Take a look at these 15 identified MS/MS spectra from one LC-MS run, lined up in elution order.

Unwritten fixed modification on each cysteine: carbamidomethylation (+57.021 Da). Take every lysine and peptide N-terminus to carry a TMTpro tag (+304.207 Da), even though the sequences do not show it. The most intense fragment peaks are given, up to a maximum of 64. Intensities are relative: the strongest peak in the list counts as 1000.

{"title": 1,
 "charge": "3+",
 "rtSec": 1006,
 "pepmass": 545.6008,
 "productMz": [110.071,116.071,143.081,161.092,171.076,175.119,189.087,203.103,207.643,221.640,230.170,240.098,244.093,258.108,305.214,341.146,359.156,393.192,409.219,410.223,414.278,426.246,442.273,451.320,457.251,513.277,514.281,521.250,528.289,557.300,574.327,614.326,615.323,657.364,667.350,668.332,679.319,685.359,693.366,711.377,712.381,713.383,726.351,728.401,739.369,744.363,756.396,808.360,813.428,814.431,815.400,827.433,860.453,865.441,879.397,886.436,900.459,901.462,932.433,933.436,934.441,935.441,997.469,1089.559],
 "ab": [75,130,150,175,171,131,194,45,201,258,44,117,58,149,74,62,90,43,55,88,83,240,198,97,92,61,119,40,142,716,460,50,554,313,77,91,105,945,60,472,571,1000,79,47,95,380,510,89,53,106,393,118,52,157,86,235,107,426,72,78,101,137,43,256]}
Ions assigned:
y1 +R	175.119
y3 +AM(+15.99)	393.192
y4 +Q	521.250
y6 +SA	679.319
y7 +E	808.360
y8 +A	879.397
b1 +H	442.273
b1^2	221.640
b2 +D	557.300
b3 +Q	685.359
b4 +A	756.396
b5 +A	827.433
y4-CH4SO	457.251
y5-CH4SO	528.289
y6-CH4SO	615.323
y7-CH4SO	744.363
y8-CH4SO	815.400
y9-CH4SO	886.436
y9-H2O	932.433
b3-H2O	667.350
b3-NH3	668.332
b4-NH3	739.369
a1	414.278
a3	657.364
a4	728.401
int(AAES)	359.156
imm. H	110.071
whole tag	305.214
y9-H2O M+1	933.436
Sequences that fit: {"HDQAAESAQAM(+15.99)R": "very strong"}

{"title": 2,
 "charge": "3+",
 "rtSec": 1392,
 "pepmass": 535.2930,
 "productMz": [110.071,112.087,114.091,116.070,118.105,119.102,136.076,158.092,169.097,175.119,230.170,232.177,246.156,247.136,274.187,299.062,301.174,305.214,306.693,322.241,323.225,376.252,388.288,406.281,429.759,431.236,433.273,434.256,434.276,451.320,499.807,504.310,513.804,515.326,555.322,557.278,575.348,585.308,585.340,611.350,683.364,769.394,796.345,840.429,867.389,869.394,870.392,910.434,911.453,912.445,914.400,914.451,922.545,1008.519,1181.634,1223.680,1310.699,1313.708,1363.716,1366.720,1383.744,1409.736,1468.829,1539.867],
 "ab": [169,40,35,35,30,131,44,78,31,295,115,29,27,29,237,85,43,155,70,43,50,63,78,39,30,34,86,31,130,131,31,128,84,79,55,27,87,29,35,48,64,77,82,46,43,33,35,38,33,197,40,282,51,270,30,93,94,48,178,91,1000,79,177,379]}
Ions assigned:
y1 +R	175.119
y2 +A	246.156
y4 +NA	431.236
b1 +A	376.252
b6^2	429.759
b8^2 +PA	513.804
y1-NH3	158.092
y6-CH4SO	585.308
y8-CH4SO	769.394
y9-CH4SO	840.429
y11-CH4SO	1008.519
b2-NH3	515.326
b3-NH3^2	306.693
b10-CH4SO	1223.680
imm. R-NH3	112.087
whole tag	305.214
Sequences that fit: {"ARPAASPAM(+15.99)NAAR": "strong"}

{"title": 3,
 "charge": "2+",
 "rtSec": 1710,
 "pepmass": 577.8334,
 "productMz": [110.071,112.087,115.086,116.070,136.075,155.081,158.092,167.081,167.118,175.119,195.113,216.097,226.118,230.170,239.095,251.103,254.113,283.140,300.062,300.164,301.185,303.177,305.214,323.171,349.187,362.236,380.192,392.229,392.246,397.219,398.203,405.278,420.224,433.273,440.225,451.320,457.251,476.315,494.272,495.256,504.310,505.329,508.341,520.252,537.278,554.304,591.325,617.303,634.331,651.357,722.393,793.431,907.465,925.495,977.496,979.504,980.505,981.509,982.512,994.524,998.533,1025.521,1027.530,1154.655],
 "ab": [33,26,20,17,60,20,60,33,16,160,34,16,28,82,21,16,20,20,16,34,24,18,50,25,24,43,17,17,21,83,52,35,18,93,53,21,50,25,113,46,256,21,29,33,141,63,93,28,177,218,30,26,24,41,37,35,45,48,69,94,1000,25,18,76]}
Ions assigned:
y1 +R	175.119
y3 +AG	303.177
y5 +PG	457.251
y6 +P	554.304
y7 +P	651.357
y8 +A	722.393
y9 +A	793.431
y9^2	397.219
b1 +G	362.236
b2 +A	433.273
b3 +A	504.310
y1-NH3	158.092
y5-NH3	440.225
y6-NH3	537.278
y7-NH3	634.331
a2	405.278
a3	476.315
p	1154.655
int(PGA)	226.118
int(PGAG)	283.140
int(PPGA)	323.171
int(PPPG)	349.187
int(PPGAG)	380.192
int(PPPGA)	420.224
imm. R-NH3	112.087
whole tag	305.214
Sequences that fit: {"GAAPPPGAGR": "very strong"}

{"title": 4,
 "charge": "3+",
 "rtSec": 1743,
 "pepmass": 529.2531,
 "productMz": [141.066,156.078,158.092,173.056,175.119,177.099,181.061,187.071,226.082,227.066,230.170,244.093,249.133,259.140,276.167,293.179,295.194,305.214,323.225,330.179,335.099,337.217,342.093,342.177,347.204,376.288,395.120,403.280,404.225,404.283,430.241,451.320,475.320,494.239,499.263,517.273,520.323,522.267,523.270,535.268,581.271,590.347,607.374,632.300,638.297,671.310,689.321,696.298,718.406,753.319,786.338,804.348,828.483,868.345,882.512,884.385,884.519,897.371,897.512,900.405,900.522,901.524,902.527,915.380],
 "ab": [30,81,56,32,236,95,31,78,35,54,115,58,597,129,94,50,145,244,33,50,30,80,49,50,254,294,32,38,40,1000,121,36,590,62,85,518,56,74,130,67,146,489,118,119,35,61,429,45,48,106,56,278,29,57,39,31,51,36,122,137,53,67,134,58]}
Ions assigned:
y1 +R	175.119
y2 +T	276.167
y3 +A	347.204
y4 +M(+15.99)	494.239
y5 +S	581.271
y6 +D	696.298
y7 +G	753.319
y8 +D	868.345
b1 +V	404.283
b2 +A	475.320
b3 +D	590.347
b4 +Q	718.406
y1-NH3	158.092
y2-NH3	259.140
y3-NH3	330.179
y4-CH4SO	430.241
y5-CH4SO	517.273
y6-CH4SO	632.300
y7-CH4SO	689.321
y8-CH4SO	804.348
a1	376.288
int(DG)	173.056
int(AD)	187.071
int(DQ)	244.093
whole tag	305.214
Sequences that fit: {"VADQDGDSM(+15.99)ATR": "very strong"}

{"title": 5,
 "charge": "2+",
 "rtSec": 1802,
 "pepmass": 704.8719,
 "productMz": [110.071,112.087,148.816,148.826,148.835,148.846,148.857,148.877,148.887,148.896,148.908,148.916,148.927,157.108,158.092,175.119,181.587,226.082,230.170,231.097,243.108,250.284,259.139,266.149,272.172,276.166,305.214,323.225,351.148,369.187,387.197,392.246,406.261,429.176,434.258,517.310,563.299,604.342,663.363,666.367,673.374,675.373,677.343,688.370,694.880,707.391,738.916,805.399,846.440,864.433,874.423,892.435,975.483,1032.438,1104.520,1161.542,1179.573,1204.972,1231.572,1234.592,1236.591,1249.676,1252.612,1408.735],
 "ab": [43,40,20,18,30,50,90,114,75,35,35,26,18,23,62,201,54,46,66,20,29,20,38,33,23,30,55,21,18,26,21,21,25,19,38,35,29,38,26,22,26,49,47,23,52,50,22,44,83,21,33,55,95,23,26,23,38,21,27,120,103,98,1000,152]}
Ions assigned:
y1 +R	175.119
y2 +T	276.166
y4 +LQ	517.310
y5 +S	604.342
y7 +NQ	846.440
y8 +E	975.483
b1 +E	434.258
b2 +E	563.299
b3 +N	677.343
b4 +Q	805.399
b5 +S	892.435
y1-H2O	157.108
y1-NH3	158.092
y2-NH3	259.139
y3-NH3	387.197
b5-H2O	874.423
a1	406.261
a5	864.433
p	1408.735
imm. R-NH3	112.087
whole tag	305.214
Sequences that fit: {"EENQSLQTR": "very strong"}

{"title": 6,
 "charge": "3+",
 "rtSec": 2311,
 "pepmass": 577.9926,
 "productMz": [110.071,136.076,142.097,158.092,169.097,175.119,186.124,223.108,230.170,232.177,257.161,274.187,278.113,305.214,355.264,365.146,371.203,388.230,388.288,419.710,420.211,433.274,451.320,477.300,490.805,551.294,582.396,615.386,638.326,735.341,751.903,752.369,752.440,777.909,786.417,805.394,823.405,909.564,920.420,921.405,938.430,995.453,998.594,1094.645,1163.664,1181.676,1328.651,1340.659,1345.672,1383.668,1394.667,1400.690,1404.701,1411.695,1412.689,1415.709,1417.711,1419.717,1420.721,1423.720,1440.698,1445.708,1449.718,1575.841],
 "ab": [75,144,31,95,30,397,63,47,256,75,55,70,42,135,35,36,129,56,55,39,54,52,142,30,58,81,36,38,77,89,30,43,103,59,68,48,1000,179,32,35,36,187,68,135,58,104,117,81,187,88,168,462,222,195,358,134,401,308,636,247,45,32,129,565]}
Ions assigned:
y1 +R	175.119
y2 +V	274.187
y3 +N	388.230
y4 +Y	551.294
y5 +S	638.326
y6 +N	752.369
y7 +A	823.405
y8 +D	938.430
y9 +G	995.453
b3 +KGD	909.564
b4^2 +A	490.805
b5 +N	1094.645
b6 +S	1181.676
y1-NH3	158.092
y2-NH3	257.161
y3-NH3	371.203
y6-NH3	735.341
y7-H2O	805.394
y8-H2O	920.420
y8-NH3	921.405
b6-H2O	1163.664
int(NSY)	365.146
imm. Y	136.076
whole tag	305.214
Sequences that fit: {"KGDANSYNVR": "very strong"}

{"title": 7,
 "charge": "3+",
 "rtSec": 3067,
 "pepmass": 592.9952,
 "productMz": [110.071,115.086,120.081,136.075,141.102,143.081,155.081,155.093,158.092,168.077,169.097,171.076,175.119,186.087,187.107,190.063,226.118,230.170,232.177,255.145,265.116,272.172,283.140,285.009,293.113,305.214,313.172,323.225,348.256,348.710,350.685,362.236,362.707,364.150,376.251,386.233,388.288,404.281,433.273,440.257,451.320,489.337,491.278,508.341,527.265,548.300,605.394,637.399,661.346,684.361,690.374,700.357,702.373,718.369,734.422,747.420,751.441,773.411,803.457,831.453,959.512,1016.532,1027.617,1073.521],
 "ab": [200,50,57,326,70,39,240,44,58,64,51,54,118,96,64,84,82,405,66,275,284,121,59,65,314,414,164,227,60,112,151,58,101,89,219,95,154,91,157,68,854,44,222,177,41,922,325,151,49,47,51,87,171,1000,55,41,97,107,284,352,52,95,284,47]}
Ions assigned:
y1 +K	451.320
y2 +G	508.341
y3 +P	605.394
b1 +G	362.236
b2 +E	491.278
b5 +PGG	702.373
b6 +A	773.411
b10	1073.521
b5-H2O	684.361
whole tag	305.214
Sequences that fit: {"GEPGGAGADGVPGK": "strong"}

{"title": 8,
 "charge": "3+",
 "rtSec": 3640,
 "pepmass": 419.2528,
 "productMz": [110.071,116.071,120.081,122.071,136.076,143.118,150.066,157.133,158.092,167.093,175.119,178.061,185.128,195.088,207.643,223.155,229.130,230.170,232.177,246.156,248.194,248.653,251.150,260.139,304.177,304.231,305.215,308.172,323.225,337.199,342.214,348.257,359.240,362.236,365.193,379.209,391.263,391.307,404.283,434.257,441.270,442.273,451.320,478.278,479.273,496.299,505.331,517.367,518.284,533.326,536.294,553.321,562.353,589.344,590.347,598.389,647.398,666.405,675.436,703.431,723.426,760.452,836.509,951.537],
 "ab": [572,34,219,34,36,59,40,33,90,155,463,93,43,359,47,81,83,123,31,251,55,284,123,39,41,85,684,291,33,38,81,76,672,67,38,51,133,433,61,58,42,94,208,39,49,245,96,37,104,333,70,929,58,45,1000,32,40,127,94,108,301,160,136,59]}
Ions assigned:
y1 +R	175.119
y2 +A	246.156
y3 +L	359.240
y4 +H	496.299
y4^2	248.653
y5 +G	553.321
y6 +L	666.405
y7 +G	723.426
y8 +L	836.509
b2 +DL	533.326
b3 +G	590.347
b4 +L	703.431
b5 +G	760.452
y1-NH3	158.092
y2-NH3	229.130
y3-NH3	342.214
y4-NH3	479.273
y5-NH3	536.294
a2	505.331
a3	562.353
a4	675.436
int(LA-CO)	157.133
int(GH-CO)	167.093
int(LA)	185.128
int(GH)	195.088
int(HL-CO)	223.155
int(HL)	251.150
int(LGH)	308.172
int(GLGH)	365.193
int(GHLA)	379.209
imm. H	110.071
whole tag	305.215
Sequences that fit: {"DLGLGHLAR": "very strong"}

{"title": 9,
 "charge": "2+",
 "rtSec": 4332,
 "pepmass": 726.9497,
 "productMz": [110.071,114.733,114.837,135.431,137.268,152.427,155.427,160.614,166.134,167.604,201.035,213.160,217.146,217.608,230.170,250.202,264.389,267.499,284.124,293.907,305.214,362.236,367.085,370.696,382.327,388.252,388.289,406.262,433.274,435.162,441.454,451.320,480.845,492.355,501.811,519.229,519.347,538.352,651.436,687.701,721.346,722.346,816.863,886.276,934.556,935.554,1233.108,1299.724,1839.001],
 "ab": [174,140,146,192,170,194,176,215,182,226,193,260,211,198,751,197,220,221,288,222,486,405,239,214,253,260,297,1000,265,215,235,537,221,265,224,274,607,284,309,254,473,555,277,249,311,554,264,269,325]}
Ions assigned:
y1 +K	451.320
y2 +S	538.352
y3 +L	651.436
y6 +PGE	934.556
b1 +T	406.262
b2 +L	519.347
int(PGE)	284.124
whole tag	305.214
Sequences that fit: {"TLPGELSK": "strong"}

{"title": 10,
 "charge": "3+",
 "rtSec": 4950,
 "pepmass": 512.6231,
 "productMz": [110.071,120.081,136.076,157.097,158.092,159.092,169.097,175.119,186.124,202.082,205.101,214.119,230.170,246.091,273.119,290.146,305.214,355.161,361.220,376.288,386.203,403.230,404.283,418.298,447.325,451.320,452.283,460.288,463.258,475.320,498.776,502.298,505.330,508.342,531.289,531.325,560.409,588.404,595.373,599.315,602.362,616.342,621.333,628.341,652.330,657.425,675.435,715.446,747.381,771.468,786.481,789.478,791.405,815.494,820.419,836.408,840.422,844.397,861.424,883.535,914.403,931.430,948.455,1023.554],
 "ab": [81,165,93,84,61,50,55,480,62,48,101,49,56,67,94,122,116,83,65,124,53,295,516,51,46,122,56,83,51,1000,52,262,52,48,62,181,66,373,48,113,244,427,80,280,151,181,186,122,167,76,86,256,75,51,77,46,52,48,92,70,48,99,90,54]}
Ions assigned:
y1 +R	175.119
y2 +D	290.146
y3 +I	403.230
y4 +V	502.298
y5 +N	616.342
y6 +M	747.381
y7 +N	861.424
y8 +S	948.455
b1 +V	404.283
b2 +A	475.320
b3 +L	588.404
b4 +S	675.435
b5 +N	789.478
y1-NH3	158.092
y2-NH3	273.119
y3-NH3	386.203
y5-NH3	599.315
y7-NH3	844.397
y8-NH3	931.430
b4-H2O	657.425
b5-H2O	771.468
a1	376.288
a2	447.325
a3	560.409
int(NV-CO)	186.124
int(SN)	202.082
int(NV)	214.119
int(NM)	246.091
whole tag	305.214
Sequences that fit: {"VALSNMNVIDR": "very strong"}

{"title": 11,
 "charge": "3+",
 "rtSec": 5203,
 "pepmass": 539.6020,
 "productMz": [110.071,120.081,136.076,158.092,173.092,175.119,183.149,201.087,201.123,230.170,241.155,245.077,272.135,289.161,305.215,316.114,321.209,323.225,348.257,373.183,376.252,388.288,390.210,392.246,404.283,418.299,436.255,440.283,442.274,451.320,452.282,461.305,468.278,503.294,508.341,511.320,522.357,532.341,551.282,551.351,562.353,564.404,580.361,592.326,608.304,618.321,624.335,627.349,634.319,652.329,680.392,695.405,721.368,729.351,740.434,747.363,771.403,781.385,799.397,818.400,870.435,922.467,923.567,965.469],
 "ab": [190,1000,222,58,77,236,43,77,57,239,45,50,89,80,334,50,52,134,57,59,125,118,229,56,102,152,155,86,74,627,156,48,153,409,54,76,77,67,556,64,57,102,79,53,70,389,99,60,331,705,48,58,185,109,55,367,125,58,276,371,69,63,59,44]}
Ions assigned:
y1 +R	175.119
y2 +N	289.161
y3 +T	390.210
y4 +L	503.294
y5 +D	618.321
y6 +E	747.363
y7 +A	818.400
y8 +F	965.469
b1 +M	436.255
b2 +D	551.282
b3 +T	652.329
b4 +F	799.397
b5 +A	870.435
y1-NH3	158.092
y2-NH3	272.135
y3-NH3	373.183
y6-H2O	729.351
b3-H2O	634.319
b4-H2O	781.385
a3	624.335
a4	771.403
int(AE-CO)	173.092
int(AE)	201.087
int(ED)	245.077
int(AED)	316.114
imm. F	120.081
whole tag	305.215
Sequences that fit: {"MDTFAEDLTNR": "very strong"}

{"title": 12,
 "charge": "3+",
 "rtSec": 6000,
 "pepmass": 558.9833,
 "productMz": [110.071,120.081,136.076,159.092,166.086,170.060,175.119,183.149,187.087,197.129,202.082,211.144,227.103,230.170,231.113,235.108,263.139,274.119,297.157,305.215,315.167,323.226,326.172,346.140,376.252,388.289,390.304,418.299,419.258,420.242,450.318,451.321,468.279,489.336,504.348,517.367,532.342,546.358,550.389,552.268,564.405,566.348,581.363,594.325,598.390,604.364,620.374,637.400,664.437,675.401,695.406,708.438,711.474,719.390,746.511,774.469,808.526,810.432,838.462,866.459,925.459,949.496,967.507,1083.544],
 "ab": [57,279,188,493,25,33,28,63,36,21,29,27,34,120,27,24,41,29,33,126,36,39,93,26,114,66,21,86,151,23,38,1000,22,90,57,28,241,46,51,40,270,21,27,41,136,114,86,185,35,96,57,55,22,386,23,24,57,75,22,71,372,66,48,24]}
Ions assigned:
y1 +K	451.321
y2 +W	637.400
y3 +A	708.438
b1 +A	376.252
b2 +I	489.336
b3 +D	604.364
b4 +D	719.390
b5 +F	866.459
b6 +T	967.507
y2-NH3	620.374
b6-H2O	949.496
a5	838.462
imm. F	120.081
imm. W	159.092
whole tag	305.215
Sequences that fit: {"AIDDFTAWK": "very strong"}

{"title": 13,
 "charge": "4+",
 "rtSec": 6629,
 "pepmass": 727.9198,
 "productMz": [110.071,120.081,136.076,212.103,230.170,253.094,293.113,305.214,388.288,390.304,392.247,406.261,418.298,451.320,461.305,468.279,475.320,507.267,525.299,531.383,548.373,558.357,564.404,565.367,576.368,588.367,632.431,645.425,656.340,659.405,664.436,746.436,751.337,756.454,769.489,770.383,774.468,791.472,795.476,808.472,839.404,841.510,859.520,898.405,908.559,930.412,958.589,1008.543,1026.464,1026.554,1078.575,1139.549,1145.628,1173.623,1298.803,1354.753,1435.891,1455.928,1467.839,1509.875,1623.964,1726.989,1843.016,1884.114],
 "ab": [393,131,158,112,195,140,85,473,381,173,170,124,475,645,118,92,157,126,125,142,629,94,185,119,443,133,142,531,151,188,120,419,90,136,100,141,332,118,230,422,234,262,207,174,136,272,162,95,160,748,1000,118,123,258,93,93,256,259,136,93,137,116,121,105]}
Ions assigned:
y6	808.472
y10	1509.875
b1 +I	418.298
b2 +G	475.320
b3 +T	576.368
b5 +PT	774.468
b7 +HD	1026.554
b8 +F	1173.623
y10-H2O^2	746.436
y12-H2O^2	859.520
b3-H2O	558.357
b5-H2O	756.454
b7-H2O	1008.543
a1	390.304
a3	548.373
a8	1145.628
imm. H	110.071
imm. F	120.081
imm. Y	136.076
whole tag	305.214
Sequences that fit: {"IGTPTHDFLLKPGDLLYFPR": "strong"}
Likely also present: YGMNCLIQFEDFANR/3 at m/z 728.02, with y4 507.267, b2 525.299, b3 656.340, y6 751.337, b4 770.383, y7 898.405, b5 930.412, y8 1026.464, y9 1139.549

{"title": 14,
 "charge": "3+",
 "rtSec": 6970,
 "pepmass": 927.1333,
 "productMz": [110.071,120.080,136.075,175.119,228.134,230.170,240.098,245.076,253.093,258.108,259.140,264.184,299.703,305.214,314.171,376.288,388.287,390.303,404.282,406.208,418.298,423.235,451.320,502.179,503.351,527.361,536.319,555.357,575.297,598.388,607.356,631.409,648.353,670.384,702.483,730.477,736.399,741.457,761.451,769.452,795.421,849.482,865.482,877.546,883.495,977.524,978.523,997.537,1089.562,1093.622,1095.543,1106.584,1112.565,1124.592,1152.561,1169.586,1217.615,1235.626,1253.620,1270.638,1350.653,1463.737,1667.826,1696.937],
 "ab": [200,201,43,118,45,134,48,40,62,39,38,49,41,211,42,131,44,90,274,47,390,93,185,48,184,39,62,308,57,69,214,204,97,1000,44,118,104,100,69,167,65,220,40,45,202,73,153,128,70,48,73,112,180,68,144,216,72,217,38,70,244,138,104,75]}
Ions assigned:
y1 +R	175.119
y3 +FT	423.235
y4 +L	536.319
y5 +A	607.356
y6 +E	736.399
y7 +L	849.482
y8 +E	978.523
y9 +Q	1106.584
y10 +E	1235.626
y11 +D	1350.653
y12 +L	1463.737
y14 +GF	1667.826
b1 +L	418.298
b2 +H	555.357
b3 +D	670.384
b4 +V	769.452
b5 +N	883.495
b6 +N	997.537
b7 +D	1112.565
b8 +G	1169.586
y2-NH3	259.140
y3-NH3	406.208
y9-NH3	1089.562
y10-H2O	1217.615
b5-H2O	865.482
b7-NH3	1095.543
b8-NH3	1152.561
a1	390.303
a2	527.361
a4	741.457
int(EQ-H2O)	240.098
int(DE)	245.076
int(HD)	253.093
int(EQ)	258.108
int(LEA)	314.171
int(DEQE)	502.179
imm. H	110.071
imm. F	120.080
whole tag	305.214
Sequences that fit: {"LHDVNNDGFLDEQELEALFTR": "very strong"}

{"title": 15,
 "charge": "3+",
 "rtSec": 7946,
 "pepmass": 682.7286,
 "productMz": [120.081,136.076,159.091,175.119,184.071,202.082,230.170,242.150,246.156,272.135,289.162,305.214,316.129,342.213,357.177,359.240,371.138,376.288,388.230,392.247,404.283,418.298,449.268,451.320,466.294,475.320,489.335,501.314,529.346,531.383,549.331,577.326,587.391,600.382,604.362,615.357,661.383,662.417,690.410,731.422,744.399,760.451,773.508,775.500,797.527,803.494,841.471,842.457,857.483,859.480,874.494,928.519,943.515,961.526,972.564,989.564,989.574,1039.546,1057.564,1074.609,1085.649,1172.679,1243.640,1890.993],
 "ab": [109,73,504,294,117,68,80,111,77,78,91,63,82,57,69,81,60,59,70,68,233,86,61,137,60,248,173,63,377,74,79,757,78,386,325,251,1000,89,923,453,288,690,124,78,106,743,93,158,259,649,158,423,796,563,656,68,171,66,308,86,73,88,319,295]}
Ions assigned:
y1 +R	175.119
y2 +A	246.156
y3 +L	359.240
y5 +GL	529.346
y6 +A	600.382
y7 +M	731.422
y8 +Q	859.480
y9 +L	972.564
y10 +L	1085.649
y11 +S	1172.679
b1 +V	404.283
b2 +A	475.320
b3 +E	604.362
b4 +G	661.383
b5 +V	760.451
b6 +N	874.494
b7 +S	961.526
b8 +L	1074.609
y3-NH3	342.213
y8-NH3	842.457
b7-H2O	943.515
a1	376.288
int(NS-H2O)	184.071
int(NS)	202.082
int(LQ)	242.150
int(AEGV)	357.177
whole tag	305.214
Sequences that fit: {"VAEGVNSLLQMAGLLAR": "very strong"}
Likely also present: SGQLLWEALENLVNR/3 at m/z 682.71, with y2 289.162, y3 388.230, b2 449.268, y4 501.314, b3 577.326, y5 615.357, b4 690.410, y6 744.399, b5 803.494, y7 857.483, y8 928.519, b6 989.574, y9 1057.564, y10 1243.640

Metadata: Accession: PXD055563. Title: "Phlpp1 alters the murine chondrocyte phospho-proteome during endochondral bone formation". Derived from Mus musculus. Digestion: trypsin. The instrument was Orbitrap Fusion Lumos.